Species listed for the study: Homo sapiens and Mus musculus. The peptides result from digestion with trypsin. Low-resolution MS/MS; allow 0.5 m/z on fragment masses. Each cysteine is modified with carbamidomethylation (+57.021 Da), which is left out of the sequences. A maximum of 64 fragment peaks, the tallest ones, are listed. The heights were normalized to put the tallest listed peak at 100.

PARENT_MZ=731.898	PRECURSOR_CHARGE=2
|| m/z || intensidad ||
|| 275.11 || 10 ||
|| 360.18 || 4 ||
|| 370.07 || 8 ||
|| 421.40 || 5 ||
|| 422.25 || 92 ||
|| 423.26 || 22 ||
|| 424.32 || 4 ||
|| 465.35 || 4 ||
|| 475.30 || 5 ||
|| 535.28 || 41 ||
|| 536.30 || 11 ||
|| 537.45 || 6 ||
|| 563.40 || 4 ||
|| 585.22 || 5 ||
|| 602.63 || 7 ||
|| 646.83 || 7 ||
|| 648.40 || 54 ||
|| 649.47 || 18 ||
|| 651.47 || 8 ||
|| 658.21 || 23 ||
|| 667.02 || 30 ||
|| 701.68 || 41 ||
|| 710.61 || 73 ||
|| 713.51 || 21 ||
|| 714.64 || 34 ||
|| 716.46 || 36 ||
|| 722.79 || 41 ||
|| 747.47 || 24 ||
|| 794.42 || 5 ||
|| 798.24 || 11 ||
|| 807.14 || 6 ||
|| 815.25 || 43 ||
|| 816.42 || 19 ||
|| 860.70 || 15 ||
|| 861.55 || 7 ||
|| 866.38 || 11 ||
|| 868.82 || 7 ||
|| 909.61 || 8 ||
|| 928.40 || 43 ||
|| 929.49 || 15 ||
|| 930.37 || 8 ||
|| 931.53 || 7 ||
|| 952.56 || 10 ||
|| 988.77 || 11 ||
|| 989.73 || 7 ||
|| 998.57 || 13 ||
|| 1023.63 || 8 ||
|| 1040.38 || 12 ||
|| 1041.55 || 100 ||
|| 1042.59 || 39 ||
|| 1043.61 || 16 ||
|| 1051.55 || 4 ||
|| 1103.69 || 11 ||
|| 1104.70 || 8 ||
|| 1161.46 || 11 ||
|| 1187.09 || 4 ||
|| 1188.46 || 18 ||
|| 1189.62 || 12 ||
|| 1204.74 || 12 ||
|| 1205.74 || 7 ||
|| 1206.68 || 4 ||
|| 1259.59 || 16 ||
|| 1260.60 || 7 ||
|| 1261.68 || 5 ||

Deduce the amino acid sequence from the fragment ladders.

Charge 2+ and m/z 731.898 put the neutral mass of the precursor at 1461.781 Da.

Series: y; read from: C-terminus; start: water plus a proton (19.018):
y(n) 275.11: +256.09 = perhaps K/Q + K/Q
y(n) 422.25: +147.14 = F
y(n) 535.28: +113.03 = L/I
y(n) 648.40: +113.12 = L/I
y(n) 747.47: +99.07 = V
y(n) 860.70: +113.23 = L/I
y(n) 988.77: +128.07 = K/Q
y(n) 1103.69: +114.92 = D
y(n) 1204.74: +101.05 = T
Interval from the last y ion to the full peptide (MH+): 258.05 = perhaps E + E

The b-ion series, read from the N-terminus, with a start of 1.007 (one proton):
b(n) 360.18: +359.17 = a stretch of undetermined residues
b(n) 475.30: +115.12 = D
b(n) 716.46: +241.16 = maybe K/Q + L/I; order not shown
b(n) 815.25: +98.79 = V
b(n) 928.40: +113.15 = L/I
b(n) 1041.55: +113.15 = L/I
b(n) 1188.46: +146.91 = F
b(n) 1259.59: +71.13 = A
Delta (MH+ - H2O - last b): 185.19 = maybe A + N, or G + K/Q; order not shown

These singly charged ions give only part of the sequence: {258.05}TD(K/Q)LVLLFA{185.19}. L = Leu or Ile.

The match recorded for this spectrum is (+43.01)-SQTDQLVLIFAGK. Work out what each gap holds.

258.05: (+43.01)-SQ, 258.096 by calculation
185.19: GK, 185.116 by calculation
The peptide's calculated mass is 1461.783 Da.

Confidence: 0.90
Fragment annotation:
275.11  y3
360.18  b3
422.25  y4
423.26  y4 M+1
475.30  b4
535.28  y5
536.30  y5 M+1
585.22  b5-H2O
648.40  y6
649.47  y6 M+1
667.02  y12^2+
716.46  b6
722.79  precursor-H2O^2+
747.47  y7
798.24  b7-NH3
815.25  b7
816.42  b7 M+1
860.70  y8
861.55  y8 M+1
928.40  b8
929.49  b8 M+1
988.77  y9
989.73  y9 M+1
1023.63  b9-H2O
1041.55  b9
1042.59  b9 M+1
1103.69  y10
1104.70  y10 M+1
1188.46  b10
1189.62  b10 M+1
1204.74  y11
1205.74  y11 M+1
1259.59  b11
1260.60  b11 M+1